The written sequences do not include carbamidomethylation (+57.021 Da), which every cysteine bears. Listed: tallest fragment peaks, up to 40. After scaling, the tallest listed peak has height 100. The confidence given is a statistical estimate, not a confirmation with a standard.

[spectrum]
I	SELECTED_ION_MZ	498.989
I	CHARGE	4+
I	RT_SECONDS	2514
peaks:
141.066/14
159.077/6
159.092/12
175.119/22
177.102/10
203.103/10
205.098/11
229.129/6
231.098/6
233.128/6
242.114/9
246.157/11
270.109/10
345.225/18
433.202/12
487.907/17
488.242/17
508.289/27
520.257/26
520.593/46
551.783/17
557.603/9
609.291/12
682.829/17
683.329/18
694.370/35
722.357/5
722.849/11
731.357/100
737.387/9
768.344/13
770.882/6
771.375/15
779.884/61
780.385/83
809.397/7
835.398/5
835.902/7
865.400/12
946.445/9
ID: FGTEPPFDRHDWYVAR
Estimated probability: 99%
Not ruled out: none found
Modified residues: none | Theoretical neutral mass: 1991.9278 Da | Intensity explained: 91% | Source protein: Holocytochrome c-type synthase (FUG_LOCUS768, A0A2H3FLP2) | Protein positions: 230-245 | Observed mass: 1991.927 Da
Fragment assignments: 175.119 (y(1)); 246.157 (y(2)); 345.225 (y(3)); 508.289 (y(4)); 694.370 (y(5)); 809.397 (y(6)); 551.783 (y(8)²⁺); 609.291 (y(9)²⁺); 682.829 (y(10)²⁺); 731.357 (y(11)²⁺); 487.907 (y(11)³⁺); 779.884 (y(12)²⁺); 520.257 (y(12)³⁺); 205.098 (b(2)); 229.129 (y(2)-NH3); 722.357 (y(11)-H2O²⁺); 722.849 (y(11)-NH3²⁺); 770.882 (y(12)-H2O²⁺); 771.375 (y(12)-NH3²⁺); 835.398 (y(13)-H2O²⁺); 865.400 (b(14)-H2O²⁺); 177.102 (a(2)); 141.066 (int. GT-H2O); 159.077 (int. GT); 203.103 (int. TE-CO); 231.098 (int. TE); 768.344 (int. PFDRHD); 159.092 (immonium W); 488.242 (y(11)³⁺ iso1); 520.593 (y(12)³⁺ iso1); 683.329 (y(10)²⁺ iso1); 780.385 (y(12)²⁺ iso1); 835.902 (y(13)-H2O²⁺ iso1)

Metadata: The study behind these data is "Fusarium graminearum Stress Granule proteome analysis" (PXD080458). Taxon: Fusarium graminearum. Experimental condition: extract: stress granule-enriched fraction. Digested with trypsin. Acquisition instrument: Q Exactive.